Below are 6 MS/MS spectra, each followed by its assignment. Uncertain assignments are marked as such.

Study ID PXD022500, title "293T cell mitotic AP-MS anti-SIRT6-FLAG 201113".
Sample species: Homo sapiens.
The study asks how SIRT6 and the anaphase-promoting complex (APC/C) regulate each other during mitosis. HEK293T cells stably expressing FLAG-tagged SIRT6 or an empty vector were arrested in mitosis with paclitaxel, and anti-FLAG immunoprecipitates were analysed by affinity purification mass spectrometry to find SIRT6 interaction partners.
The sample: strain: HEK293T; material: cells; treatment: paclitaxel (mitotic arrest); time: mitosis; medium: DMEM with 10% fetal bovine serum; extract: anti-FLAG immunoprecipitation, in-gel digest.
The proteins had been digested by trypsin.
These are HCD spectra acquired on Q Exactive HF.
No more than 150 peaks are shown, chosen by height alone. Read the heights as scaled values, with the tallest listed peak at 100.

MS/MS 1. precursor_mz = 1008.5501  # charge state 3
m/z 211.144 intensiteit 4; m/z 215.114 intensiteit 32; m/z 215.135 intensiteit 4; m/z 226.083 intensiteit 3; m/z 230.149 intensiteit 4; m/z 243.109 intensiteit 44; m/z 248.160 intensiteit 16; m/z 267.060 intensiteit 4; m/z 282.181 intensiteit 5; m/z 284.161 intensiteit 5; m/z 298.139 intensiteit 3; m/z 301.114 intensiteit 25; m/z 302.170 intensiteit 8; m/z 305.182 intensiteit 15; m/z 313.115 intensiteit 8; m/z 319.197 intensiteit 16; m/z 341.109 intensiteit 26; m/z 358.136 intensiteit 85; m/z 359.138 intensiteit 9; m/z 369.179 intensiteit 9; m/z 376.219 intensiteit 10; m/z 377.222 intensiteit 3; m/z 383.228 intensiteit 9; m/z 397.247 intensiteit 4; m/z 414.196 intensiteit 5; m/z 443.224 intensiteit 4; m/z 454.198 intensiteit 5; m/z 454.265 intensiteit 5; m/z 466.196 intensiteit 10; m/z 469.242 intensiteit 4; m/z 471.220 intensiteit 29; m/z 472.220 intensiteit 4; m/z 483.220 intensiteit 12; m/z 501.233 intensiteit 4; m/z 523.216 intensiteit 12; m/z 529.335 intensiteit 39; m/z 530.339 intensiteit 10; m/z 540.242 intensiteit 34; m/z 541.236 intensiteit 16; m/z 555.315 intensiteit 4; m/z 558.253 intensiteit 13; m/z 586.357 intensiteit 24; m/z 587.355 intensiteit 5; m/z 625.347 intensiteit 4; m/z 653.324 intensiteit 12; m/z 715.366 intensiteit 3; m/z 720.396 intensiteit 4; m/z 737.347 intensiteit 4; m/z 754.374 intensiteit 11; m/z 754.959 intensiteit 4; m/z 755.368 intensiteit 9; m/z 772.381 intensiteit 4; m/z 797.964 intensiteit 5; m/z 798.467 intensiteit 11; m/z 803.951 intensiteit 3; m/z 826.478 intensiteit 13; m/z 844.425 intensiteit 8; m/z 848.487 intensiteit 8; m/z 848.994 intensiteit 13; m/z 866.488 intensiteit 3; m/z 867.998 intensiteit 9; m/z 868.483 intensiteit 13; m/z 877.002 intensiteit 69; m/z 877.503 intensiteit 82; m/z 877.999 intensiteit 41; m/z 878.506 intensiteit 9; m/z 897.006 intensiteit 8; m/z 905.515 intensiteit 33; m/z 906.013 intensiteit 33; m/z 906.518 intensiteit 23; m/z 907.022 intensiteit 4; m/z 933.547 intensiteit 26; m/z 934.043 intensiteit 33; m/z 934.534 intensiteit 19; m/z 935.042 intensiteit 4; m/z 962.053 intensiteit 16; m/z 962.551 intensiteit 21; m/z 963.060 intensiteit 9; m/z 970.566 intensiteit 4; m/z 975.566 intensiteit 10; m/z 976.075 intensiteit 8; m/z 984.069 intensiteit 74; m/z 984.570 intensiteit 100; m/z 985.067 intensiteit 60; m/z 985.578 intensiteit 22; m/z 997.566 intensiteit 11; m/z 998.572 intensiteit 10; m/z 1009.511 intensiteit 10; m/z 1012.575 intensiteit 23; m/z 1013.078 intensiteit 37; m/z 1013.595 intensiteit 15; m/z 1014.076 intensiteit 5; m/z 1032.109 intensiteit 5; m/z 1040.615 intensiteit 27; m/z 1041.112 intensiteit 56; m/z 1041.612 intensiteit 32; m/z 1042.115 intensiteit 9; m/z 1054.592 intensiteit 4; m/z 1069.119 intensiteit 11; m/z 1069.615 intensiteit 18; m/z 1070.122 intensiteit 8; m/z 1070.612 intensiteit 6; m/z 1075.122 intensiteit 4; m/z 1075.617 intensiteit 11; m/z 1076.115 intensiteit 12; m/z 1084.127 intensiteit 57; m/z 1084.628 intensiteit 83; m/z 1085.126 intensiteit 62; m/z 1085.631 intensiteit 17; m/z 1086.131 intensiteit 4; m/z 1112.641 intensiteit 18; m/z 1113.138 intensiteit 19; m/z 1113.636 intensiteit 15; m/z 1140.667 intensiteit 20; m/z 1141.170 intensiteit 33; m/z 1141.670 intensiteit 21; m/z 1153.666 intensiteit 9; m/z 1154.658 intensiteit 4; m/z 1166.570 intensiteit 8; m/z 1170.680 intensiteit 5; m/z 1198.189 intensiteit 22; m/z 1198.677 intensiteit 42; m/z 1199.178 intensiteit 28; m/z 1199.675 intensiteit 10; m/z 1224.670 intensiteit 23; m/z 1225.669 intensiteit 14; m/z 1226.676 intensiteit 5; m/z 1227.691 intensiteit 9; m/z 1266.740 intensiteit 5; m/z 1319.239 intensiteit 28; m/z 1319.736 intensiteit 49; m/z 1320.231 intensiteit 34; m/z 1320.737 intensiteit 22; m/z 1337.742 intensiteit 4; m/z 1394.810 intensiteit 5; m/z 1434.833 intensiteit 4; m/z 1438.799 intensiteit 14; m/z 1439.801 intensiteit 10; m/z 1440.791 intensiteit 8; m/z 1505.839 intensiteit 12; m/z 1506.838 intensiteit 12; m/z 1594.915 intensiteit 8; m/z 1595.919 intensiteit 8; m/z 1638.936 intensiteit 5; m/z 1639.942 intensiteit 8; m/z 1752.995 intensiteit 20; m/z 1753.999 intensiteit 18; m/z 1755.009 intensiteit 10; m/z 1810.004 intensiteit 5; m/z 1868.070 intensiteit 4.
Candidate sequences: no peptide assigned

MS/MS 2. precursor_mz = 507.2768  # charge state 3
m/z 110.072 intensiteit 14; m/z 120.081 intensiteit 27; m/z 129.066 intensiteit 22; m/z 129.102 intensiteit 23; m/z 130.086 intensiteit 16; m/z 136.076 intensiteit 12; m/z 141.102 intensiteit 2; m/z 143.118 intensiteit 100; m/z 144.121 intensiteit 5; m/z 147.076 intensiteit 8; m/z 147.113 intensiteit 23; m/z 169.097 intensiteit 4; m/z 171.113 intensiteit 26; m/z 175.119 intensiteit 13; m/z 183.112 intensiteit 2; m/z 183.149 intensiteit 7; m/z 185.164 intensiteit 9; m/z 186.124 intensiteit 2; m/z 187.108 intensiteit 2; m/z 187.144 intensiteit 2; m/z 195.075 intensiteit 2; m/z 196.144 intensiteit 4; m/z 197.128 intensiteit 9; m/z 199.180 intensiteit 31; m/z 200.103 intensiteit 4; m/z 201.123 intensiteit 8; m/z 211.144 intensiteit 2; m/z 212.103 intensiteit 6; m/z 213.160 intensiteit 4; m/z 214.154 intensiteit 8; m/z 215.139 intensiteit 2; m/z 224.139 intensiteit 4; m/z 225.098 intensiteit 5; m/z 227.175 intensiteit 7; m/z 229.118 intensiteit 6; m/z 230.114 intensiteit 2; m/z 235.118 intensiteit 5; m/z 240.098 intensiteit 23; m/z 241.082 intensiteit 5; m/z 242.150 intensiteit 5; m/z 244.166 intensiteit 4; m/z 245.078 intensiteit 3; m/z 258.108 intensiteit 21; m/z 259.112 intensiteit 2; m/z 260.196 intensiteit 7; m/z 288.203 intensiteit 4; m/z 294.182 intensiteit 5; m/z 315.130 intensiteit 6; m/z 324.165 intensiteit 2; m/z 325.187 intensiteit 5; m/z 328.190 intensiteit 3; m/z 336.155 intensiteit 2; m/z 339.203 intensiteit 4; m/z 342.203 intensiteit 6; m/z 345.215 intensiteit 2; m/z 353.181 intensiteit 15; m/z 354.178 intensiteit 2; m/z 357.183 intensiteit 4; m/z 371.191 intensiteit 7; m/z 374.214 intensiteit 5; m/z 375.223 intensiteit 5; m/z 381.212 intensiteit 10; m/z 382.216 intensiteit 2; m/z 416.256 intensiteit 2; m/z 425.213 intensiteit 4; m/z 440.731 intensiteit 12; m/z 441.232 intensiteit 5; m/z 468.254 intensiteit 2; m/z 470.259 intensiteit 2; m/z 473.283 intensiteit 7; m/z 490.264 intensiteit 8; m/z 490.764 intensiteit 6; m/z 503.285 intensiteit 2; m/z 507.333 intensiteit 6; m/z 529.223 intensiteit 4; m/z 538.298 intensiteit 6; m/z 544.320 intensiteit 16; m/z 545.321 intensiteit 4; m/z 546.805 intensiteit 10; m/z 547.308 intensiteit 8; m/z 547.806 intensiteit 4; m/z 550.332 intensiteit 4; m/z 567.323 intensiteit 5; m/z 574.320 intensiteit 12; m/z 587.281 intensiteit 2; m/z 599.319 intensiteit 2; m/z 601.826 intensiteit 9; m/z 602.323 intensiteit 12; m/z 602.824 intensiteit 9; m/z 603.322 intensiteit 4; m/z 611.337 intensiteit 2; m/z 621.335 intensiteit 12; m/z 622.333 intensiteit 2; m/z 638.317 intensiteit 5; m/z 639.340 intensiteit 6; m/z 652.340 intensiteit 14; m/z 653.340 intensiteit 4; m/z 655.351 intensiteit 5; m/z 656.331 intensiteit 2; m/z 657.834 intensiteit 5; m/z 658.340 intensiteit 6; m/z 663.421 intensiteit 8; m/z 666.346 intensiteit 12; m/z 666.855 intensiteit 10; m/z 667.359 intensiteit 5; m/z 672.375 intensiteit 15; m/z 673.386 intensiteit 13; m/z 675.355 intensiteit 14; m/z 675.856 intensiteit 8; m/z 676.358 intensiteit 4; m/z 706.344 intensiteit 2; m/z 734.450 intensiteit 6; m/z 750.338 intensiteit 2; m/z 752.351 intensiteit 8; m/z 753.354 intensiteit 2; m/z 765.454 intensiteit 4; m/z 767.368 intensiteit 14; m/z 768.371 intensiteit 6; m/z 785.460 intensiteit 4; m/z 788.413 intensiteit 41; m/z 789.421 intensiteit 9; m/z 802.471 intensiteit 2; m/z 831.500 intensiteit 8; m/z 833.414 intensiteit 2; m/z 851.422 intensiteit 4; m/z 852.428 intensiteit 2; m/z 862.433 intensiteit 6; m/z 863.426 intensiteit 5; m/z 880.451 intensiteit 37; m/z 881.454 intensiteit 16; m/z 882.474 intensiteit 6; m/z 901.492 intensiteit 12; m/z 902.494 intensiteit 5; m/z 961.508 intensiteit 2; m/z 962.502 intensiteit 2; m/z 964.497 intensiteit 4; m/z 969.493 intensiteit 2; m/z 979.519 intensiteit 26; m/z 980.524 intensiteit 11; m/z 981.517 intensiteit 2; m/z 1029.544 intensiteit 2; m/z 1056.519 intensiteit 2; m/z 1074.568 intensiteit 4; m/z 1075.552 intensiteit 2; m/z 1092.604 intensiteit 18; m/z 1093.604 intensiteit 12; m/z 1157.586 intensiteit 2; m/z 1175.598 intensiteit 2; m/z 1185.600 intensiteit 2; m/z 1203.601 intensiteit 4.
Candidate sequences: unidentified

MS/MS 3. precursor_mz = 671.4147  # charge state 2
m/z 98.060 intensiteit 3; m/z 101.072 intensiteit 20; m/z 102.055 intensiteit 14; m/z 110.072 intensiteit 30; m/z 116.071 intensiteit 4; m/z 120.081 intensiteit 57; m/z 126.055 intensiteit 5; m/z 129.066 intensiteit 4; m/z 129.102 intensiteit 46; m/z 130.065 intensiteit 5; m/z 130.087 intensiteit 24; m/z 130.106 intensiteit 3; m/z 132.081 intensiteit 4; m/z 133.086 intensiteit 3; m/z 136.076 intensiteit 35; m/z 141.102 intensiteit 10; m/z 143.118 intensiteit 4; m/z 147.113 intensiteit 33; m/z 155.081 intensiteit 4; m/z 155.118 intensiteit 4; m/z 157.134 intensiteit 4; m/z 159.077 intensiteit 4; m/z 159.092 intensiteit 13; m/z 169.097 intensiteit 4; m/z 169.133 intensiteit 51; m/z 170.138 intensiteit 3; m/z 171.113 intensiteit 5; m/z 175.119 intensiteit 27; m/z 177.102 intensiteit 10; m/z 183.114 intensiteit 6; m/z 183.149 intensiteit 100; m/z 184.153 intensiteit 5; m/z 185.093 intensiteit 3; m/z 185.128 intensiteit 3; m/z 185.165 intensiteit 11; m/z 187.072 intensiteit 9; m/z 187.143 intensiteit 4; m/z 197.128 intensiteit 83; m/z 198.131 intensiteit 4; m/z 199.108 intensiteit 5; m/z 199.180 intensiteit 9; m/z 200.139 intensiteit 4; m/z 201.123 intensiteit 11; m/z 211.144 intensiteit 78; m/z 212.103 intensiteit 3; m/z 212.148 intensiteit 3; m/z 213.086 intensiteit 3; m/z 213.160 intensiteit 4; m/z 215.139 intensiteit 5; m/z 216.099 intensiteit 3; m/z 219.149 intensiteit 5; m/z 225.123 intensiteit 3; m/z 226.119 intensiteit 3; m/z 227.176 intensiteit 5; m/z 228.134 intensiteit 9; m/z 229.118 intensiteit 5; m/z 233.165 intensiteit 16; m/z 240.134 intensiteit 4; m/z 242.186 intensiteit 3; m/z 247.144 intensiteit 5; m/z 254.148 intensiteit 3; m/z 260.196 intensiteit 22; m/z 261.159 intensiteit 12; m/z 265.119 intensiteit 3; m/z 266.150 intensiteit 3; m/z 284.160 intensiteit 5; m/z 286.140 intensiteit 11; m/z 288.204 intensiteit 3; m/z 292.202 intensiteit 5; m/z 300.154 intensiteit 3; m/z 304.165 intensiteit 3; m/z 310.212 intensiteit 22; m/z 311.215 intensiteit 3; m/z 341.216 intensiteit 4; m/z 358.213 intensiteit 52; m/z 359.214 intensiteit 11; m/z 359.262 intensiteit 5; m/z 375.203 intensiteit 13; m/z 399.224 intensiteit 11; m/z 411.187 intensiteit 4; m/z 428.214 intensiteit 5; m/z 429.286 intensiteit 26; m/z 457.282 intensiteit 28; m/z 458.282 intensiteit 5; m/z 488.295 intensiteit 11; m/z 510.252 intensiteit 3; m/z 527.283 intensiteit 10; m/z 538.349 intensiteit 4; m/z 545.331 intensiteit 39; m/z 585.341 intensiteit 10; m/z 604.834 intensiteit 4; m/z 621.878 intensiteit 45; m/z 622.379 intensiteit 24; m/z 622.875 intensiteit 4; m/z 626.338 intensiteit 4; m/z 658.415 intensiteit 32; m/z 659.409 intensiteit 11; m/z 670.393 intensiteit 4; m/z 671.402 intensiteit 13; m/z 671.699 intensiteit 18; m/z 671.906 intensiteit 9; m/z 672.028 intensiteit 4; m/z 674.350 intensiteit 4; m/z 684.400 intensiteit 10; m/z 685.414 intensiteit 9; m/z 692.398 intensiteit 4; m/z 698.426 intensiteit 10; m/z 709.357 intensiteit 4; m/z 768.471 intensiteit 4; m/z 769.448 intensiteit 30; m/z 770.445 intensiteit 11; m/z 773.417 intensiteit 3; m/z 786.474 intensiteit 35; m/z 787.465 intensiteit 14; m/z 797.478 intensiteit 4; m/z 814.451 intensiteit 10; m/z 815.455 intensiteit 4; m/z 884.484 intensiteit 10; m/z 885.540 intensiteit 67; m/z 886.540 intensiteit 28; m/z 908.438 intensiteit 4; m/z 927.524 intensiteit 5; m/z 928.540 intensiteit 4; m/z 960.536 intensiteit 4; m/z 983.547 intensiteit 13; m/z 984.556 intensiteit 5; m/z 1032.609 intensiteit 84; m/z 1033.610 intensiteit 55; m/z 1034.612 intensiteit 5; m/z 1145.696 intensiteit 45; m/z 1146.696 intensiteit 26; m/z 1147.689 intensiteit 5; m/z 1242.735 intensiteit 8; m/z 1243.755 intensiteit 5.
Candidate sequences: no confident match

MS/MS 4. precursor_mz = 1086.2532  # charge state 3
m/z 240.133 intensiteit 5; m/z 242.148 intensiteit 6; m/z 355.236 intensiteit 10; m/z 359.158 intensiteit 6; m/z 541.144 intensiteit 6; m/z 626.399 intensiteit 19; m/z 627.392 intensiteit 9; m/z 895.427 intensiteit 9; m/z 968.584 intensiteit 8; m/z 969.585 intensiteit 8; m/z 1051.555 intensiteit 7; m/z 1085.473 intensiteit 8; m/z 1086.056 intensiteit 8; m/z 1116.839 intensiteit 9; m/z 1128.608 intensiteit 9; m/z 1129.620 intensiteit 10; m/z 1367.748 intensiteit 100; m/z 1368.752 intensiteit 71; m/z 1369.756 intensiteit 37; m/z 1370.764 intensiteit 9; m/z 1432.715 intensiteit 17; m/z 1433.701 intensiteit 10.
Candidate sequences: no peptide assigned

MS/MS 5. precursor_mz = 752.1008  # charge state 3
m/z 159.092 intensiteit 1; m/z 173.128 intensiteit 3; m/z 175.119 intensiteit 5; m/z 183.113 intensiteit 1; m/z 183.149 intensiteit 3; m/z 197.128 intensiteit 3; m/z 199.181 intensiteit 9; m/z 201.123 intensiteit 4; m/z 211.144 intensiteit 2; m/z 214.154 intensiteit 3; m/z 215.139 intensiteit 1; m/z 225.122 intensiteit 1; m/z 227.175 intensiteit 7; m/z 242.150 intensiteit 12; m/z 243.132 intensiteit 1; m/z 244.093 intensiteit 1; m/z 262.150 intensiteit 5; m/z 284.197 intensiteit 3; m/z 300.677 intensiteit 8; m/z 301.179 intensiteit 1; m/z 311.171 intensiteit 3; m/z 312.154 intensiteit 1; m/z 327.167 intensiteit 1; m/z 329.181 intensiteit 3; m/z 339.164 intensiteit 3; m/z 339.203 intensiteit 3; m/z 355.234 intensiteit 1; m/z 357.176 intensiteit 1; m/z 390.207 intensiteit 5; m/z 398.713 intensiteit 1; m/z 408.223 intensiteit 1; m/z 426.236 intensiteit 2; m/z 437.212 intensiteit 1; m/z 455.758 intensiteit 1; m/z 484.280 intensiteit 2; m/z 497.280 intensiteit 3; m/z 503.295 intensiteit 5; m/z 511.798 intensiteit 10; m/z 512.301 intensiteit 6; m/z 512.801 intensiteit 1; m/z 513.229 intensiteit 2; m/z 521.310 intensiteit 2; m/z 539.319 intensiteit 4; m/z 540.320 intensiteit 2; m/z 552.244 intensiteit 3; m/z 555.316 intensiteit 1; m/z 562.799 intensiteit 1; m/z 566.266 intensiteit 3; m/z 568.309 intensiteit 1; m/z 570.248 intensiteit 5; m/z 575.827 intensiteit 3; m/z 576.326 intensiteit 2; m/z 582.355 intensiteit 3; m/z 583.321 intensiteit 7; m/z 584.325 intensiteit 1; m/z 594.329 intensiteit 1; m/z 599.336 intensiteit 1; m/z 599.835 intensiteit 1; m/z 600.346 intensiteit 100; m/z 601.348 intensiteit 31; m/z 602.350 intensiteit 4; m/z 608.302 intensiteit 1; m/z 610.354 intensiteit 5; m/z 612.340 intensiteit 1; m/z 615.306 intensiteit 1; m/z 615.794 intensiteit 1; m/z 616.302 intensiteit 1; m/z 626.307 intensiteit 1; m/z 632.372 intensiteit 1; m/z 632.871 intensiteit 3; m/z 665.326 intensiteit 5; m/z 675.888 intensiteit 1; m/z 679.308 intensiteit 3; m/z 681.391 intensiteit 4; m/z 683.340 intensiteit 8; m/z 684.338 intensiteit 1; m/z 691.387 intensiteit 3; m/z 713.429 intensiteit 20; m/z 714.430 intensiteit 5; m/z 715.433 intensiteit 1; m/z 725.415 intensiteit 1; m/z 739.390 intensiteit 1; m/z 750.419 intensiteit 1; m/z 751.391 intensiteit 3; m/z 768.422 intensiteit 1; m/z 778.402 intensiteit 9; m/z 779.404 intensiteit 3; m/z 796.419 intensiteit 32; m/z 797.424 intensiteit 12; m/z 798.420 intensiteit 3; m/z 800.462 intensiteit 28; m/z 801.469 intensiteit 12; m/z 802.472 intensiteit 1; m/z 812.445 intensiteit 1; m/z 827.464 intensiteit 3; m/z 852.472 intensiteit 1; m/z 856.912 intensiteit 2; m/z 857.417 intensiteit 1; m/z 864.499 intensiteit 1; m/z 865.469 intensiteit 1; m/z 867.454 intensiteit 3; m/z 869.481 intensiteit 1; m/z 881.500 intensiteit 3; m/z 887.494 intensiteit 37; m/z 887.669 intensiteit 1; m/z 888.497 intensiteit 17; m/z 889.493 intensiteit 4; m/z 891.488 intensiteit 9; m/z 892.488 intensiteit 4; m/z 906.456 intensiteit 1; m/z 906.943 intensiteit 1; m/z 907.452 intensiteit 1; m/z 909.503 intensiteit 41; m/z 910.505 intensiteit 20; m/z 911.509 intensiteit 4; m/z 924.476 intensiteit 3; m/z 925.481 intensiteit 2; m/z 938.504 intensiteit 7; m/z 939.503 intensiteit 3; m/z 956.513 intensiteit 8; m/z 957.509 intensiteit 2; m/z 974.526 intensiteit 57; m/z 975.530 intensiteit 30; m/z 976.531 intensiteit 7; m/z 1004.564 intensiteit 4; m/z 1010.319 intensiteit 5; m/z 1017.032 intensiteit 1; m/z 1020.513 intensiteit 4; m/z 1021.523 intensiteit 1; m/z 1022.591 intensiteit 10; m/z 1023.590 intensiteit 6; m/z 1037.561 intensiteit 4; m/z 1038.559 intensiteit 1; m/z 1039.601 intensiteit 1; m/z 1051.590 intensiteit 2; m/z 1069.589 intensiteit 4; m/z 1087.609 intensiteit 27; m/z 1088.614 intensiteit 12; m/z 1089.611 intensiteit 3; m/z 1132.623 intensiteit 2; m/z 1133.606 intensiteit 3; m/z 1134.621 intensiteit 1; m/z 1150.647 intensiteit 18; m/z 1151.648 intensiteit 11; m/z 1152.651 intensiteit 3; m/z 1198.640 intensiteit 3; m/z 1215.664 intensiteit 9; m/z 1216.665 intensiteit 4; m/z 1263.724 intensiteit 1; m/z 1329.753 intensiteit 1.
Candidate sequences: none found

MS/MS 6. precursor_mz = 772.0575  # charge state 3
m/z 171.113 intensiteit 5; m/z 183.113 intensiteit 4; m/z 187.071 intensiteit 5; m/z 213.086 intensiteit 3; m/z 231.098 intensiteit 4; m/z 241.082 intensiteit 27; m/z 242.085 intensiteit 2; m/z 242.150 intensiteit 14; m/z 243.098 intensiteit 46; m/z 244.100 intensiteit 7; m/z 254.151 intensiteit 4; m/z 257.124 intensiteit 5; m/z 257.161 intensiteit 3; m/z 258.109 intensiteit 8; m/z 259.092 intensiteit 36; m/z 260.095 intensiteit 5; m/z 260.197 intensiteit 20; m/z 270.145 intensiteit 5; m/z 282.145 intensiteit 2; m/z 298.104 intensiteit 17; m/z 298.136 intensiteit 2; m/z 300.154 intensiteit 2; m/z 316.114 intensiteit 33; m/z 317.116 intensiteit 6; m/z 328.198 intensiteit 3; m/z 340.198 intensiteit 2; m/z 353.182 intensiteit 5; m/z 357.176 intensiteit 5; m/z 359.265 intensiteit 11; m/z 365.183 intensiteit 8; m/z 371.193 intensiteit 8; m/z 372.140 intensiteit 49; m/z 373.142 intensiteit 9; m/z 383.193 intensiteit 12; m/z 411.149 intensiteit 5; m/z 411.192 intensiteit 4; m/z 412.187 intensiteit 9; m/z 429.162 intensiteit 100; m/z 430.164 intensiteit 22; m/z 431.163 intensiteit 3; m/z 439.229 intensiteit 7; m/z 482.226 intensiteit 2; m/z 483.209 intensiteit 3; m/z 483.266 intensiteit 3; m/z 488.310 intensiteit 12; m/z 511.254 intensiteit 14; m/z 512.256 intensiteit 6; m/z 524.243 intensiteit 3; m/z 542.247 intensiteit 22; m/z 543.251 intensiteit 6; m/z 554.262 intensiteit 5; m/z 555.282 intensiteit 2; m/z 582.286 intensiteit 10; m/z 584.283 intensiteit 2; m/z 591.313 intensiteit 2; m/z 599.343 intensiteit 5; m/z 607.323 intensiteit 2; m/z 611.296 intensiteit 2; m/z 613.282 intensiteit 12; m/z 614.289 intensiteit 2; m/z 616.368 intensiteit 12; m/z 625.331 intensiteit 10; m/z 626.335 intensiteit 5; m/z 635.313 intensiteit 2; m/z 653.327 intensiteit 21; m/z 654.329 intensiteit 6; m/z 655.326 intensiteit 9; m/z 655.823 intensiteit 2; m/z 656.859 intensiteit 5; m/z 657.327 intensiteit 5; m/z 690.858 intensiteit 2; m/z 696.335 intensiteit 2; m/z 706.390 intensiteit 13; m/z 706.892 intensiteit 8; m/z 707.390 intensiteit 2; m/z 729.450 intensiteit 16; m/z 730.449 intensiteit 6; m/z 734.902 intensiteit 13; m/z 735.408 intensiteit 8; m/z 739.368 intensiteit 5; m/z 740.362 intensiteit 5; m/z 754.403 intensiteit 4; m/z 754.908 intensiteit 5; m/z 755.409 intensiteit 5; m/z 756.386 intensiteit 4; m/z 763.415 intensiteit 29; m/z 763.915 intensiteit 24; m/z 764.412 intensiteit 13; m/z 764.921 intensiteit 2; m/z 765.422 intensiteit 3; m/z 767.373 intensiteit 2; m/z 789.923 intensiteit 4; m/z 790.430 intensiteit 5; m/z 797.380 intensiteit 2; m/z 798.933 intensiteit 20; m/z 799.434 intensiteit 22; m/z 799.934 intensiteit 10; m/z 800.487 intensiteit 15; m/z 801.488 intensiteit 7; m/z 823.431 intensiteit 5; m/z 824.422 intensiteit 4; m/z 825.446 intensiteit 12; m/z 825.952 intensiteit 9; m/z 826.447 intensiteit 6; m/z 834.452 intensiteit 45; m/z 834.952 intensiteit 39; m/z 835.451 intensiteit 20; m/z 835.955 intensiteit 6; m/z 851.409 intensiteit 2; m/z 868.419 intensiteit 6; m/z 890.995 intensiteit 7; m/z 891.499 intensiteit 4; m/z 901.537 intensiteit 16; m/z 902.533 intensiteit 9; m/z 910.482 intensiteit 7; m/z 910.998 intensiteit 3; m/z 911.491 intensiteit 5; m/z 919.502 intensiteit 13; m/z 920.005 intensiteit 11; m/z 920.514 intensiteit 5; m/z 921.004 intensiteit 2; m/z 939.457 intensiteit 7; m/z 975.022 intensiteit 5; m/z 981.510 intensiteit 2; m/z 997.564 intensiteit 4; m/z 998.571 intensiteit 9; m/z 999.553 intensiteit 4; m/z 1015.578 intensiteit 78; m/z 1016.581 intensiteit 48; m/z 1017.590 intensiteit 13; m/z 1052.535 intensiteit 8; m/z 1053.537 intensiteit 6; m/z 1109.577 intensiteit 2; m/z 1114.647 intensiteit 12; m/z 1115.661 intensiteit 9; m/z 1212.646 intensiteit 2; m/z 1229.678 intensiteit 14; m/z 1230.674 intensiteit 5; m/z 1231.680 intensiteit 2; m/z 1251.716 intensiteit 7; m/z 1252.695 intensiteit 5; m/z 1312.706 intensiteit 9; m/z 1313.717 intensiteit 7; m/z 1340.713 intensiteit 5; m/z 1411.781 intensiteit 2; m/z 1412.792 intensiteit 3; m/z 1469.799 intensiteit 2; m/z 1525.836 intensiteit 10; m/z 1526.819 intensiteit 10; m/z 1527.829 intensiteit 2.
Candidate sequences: unidentified